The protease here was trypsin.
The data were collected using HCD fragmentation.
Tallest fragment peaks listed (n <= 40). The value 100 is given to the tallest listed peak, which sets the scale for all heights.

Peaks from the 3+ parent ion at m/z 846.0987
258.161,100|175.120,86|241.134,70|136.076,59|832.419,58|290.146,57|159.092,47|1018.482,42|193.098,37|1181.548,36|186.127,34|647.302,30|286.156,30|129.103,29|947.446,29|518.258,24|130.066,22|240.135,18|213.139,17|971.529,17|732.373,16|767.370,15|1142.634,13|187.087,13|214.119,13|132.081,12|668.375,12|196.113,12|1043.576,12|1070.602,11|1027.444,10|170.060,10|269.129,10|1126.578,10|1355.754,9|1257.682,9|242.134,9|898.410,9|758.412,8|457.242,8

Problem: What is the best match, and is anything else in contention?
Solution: WVSSSLRQVVNVYADGKEVEDR
How sure: 0.99
Could also be: none

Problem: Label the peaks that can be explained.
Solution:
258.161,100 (a2+)|175.120,86 (y1+)|241.134,70 (unknown)|136.076,59 (Y immonium)|832.419,58 (y7+)|290.146,57 (y2+)|159.092,47 (W immonium)|1018.482,42 (y9+)|193.098,37 (unknown)|1181.548,36 (y10+)|186.127,34 (unknown)|647.302,30 (y5+)|286.156,30 (b2+)|129.103,29 (unknown)|947.446,29 (y8+)|518.258,24 (y4+)|130.066,22 (unknown)|240.135,18 (unknown)|213.139,17 (unknown)|971.529,17 (unknown)|732.373,16 (unknown)|767.370,15 (unknown)|1142.634,13 (b10+)|187.087,13 (unknown)|214.119,13 (internal VN)|132.081,12 (unknown)|668.375,12 (unknown)|196.113,12 (unknown)|1043.576,12 (b9+)|1070.602,11 (unknown)|1027.444,10 (unknown)|170.060,10 (unknown)|269.129,10 (unknown)|1126.578,10 (unknown)|1355.754,9 (b12+)|1257.682,9 (unknown)|242.134,9 (unknown)|898.410,9 (unknown)|758.412,8 (unknown)|457.242,8 (unknown)

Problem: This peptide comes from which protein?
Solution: Butyrophilin subfamily 3 member A1 (BTN3A1, O00481), residues 67 to 88 (not unique: other genes encoding it, 2).

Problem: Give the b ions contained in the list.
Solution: b2, b9, b10 and b12.

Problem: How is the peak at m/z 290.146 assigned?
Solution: The m/z 290.146 peak is y2+, meaning the last 2 residues (DR), charge 1+.